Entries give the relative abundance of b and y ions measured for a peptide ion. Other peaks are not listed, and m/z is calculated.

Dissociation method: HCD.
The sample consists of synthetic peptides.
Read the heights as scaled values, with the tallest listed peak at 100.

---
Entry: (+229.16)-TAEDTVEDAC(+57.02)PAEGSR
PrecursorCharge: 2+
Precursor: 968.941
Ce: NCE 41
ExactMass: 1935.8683
mz_values: [175.119, 262.151, 319.172, 331.218, 402.255, 448.215, 519.252, 531.298, 616.305, 646.325, 747.372, 776.336, 846.441, 847.373, 962.400, 975.483, 1090.510, 1161.547, 1190.511, 1291.558, 1321.578, 1406.585, 1535.628, 1606.665]
intensity_values: [33, 5, 54, 41, 23, 7, 4, 23, 30, 71, 40, 10, 18, 100, 14, 11, 33, 10, 7, 21, 4, 5, 2, 3]
ion: ["y(1)", "y(2)", "y(3)", "b(1)", "b(2)", "y(4)", "y(5)", "b(3)", "y(6)", "b(4)", "b(5)", "y(7)", "b(6)", "y(8)", "y(9)", "b(7)", "b(8)", "b(9)", "y(11)", "y(12)", "b(10)", "y(13)", "y(14)", "y(15)"]

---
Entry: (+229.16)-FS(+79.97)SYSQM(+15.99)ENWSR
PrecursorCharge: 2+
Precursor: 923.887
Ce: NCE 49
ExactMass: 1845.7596
mz_values: [175.119, 262.151, 377.239, 448.230, 527.225, 562.273, 691.316]
intensity_values: [100, 28, 56, 16, 4, 26, 14]
ion: ["y(1)", "y(2)", "b(1)", "y(3)", "y(8)(2+)", "y(4)", "y(5)"]

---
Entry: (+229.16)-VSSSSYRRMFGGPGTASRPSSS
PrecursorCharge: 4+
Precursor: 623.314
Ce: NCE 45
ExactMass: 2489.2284
mz_values: [106.050, 193.082, 329.239, 377.167, 384.882, 416.271, 498.769, 503.303, 515.600, 533.268, 566.958, 590.335, 600.640, 620.300, 653.330, 677.367, 691.337, 692.329, 705.364, 744.385, 792.385, 840.430, 849.406, 900.457, 946.459, 979.491, 1003.480, 1060.502]
intensity_values: [26, 22, 17, 66, 36, 48, 21, 48, 17, 22, 22, 29, 14, 86, 14, 29, 78, 34, 16, 14, 45, 17, 100, 10, 26, 17, 14, 12]
ion: ["y(1)", "y(2)", "b(1)", "y(4)", "b(8)(3+)", "b(2)", "b(7)(2+)", "b(3)", "b(12)(3+)", "y(5)", "b(14)(3+)", "b(4)", "b(15)(3+)", "y(6)", "b(17)(3+)", "b(5)", "y(7)", "y(20)(3+)", "b(18)(3+)", "b(11)(2+)", "y(8)", "b(6)", "y(9)", "b(15)(2+)", "y(10)", "b(17)(2+)", "y(11)", "y(12)"]

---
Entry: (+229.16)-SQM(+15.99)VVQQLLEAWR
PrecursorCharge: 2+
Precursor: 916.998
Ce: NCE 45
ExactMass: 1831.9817
mz_values: [175.119, 317.202, 361.198, 432.235, 445.261, 561.278, 592.296, 674.362, 691.365, 787.446, 790.433, 915.505, 918.492, 1043.563, 1142.632, 1241.700]
intensity_values: [100, 88, 15, 71, 82, 16, 19, 11, 23, 14, 16, 8, 5, 11, 16, 13]
ion: ["y(1)", "b(1)", "y(2)", "y(3)", "b(2)", "y(4)", "b(3)", "y(5)", "b(4)", "y(6)", "b(5)", "y(7)", "b(6)", "y(8)", "y(9)", "y(10)"]

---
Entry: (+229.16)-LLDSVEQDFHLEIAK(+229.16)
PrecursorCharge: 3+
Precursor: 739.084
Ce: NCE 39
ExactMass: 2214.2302
mz_values: [343.254, 376.276, 447.313, 456.338, 470.295, 543.829, 560.397, 571.365, 658.397, 689.440, 707.364, 757.466, 763.906, 802.524, 822.943, 828.428, 880.457, 886.508, 936.999, 939.582, 1014.567, 1086.651, 1129.594, 1276.662]
intensity_values: [22, 69, 79, 12, 22, 6, 59, 48, 35, 100, 35, 46, 9, 75, 2, 17, 3, 30, 3, 17, 11, 4, 87, 35]
ion: ["b(1)", "y(1)", "y(2)", "b(2)", "y(6)(2+)", "y(7)(2+)", "y(3)", "b(3)", "b(4)", "y(4)", "b(10)(2+)", "b(5)", "b(11)(2+)", "y(5)", "y(12)(2+)", "b(12)(2+)", "y(13)(2+)", "b(6)", "y(14)(2+)", "y(6)", "b(7)", "y(7)", "b(8)", "b(9)"]

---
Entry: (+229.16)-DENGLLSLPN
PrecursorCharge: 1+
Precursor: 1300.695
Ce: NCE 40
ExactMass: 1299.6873
mz_values: [133.061, 230.114, 345.197, 474.240, 588.283, 645.304, 758.388, 827.462, 871.472, 958.504]
intensity_values: [2, 19, 100, 36, 35, 93, 66, 4, 23, 10]
ion: ["y(1)", "y(2)", "b(1)", "b(2)", "b(3)", "b(4)", "b(5)", "y(8)", "b(6)", "b(7)"]

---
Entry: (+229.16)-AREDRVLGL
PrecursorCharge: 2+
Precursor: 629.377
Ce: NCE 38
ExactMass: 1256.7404
mz_values: [132.102, 189.123, 301.207, 302.207, 351.193, 429.243, 457.308, 478.777, 479.277, 535.319, 557.377, 563.830, 586.351, 672.404, 701.378, 801.446]
intensity_values: [11, 28, 17, 11, 44, 67, 17, 17, 17, 22, 100, 72, 28, 39, 78, 11]
ion: ["y(1)", "y(2)", "b(1)", "y(3)", "b(4)(2+)", "b(5)(2+)", "b(2)", "b(6)(2+)", "y(8)(2+)", "b(7)(2+)", "y(5)", "b(8)(2+)", "b(3)", "y(6)", "b(4)", "y(7)"]

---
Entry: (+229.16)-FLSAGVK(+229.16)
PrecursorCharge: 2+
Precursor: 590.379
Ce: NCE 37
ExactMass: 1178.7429
mz_values: [376.276, 377.239, 475.344, 490.323, 532.366, 577.355, 603.403, 648.392, 690.435, 705.413, 803.519, 804.482]
intensity_values: [75, 100, 29, 57, 55, 48, 42, 35, 89, 46, 78, 49]
ion: ["y(1)", "b(1)", "y(2)", "b(2)", "y(3)", "b(3)", "y(4)", "b(4)", "y(5)", "b(5)", "y(6)", "b(6)"]

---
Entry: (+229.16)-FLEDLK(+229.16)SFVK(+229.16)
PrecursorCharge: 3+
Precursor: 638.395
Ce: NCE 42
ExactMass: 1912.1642
mz_values: [376.276, 377.239, 475.344, 490.323, 533.855, 590.397, 602.871, 619.365, 622.413, 646.387, 647.910, 709.445, 712.432, 719.921, 734.392, 768.974, 769.455, 847.476, 1066.703]
intensity_values: [72, 72, 32, 31, 12, 88, 17, 29, 26, 16, 18, 52, 20, 19, 100, 25, 23, 16, 6]
ion: ["y(1)", "b(1)", "y(2)", "b(2)", "y(5)(2+)", "y(6)(2+)", "b(6)(2+)", "b(3)", "y(3)", "b(7)(2+)", "y(7)(2+)", "y(4)", "y(8)(2+)", "b(8)(2+)", "b(4)", "y(9)(2+)", "b(9)(2+)", "b(5)", "y(5)"]

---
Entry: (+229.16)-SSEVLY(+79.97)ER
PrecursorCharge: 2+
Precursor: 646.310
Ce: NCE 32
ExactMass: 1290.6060
mz_values: [175.119, 304.162, 317.202, 404.234, 533.277, 547.191, 632.345, 660.275, 745.429, 759.344, 888.386, 975.418, 988.459, 1117.502]
intensity_values: [100, 8, 25, 11, 45, 11, 56, 13, 52, 22, 5, 15, 18, 30]
ion: ["y(1)", "y(2)", "b(1)", "b(2)", "b(3)", "y(3)", "b(4)", "y(4)", "b(5)", "y(5)", "y(6)", "y(7)", "b(6)", "b(7)"]

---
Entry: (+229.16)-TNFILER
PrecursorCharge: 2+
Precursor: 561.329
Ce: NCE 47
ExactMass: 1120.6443
mz_values: [175.119, 304.162, 331.218, 445.261, 530.330, 592.329, 705.413, 791.441, 818.497]
intensity_values: [100, 8, 21, 91, 4, 69, 15, 3, 2]
ion: ["y(1)", "y(2)", "b(1)", "b(2)", "y(4)", "b(3)", "b(4)", "y(6)", "b(5)"]

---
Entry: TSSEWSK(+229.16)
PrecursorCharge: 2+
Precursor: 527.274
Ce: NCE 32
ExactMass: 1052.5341
mz_values: [189.087, 376.276, 405.162, 463.308, 649.387, 778.430, 865.462]
intensity_values: [23, 35, 11, 100, 73, 12, 17]
ion: ["b(2)", "y(1)", "b(4)", "y(2)", "y(3)", "y(4)", "y(5)"]